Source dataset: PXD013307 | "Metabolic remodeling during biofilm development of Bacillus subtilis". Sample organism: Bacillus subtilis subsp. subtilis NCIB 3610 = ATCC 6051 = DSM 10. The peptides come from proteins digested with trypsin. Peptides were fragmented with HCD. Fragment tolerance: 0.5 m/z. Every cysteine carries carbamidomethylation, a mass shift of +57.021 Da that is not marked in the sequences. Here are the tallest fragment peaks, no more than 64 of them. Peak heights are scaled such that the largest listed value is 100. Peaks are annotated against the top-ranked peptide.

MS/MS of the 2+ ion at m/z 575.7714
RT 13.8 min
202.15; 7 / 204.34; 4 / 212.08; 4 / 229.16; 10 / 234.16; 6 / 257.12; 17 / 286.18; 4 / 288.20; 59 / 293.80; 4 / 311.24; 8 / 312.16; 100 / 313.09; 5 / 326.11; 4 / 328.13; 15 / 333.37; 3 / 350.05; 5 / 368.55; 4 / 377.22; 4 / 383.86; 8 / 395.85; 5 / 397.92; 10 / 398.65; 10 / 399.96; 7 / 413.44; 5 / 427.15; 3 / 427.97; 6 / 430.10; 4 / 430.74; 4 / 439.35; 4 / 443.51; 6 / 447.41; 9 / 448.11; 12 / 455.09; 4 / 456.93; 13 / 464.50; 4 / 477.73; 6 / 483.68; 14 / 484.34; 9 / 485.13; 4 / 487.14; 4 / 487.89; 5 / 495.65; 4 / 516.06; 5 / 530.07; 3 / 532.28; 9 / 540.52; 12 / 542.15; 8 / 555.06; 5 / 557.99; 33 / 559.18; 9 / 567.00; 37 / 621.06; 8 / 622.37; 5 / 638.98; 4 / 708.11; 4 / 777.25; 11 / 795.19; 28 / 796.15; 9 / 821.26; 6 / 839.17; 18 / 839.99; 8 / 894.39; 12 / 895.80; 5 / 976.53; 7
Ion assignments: y2 (312.16); prec-H2O^2 (567.00); y7 (795.19); b10 (839.17); b4 (257.12); a5 (328.13); y9^2 (483.68); y8 (894.39); y7-H2O (777.25); y7^2 (398.65); a4 (229.16); y7 isotope (796.15); y4 (484.34); y5 (621.06); b10 isotope (839.99); b11 (976.53); b10-H2O (821.26); y3 (427.15)
Best match: GGAAVSSHGDHR
Conf.: 99%
Mods: none
Chemical formula: C45H71N19O17
Mass error: +0.6 ppm
Intensity explained: 48%
From protein: 3-phosphoshikimate 1-carboxyvinyltransferase (aroA, P20691)
Protein positions: 375-386
Taxon: Bacillus subtilis
Neutral mass: 1149.528 Da
Residues the ladder does not order: G1-A3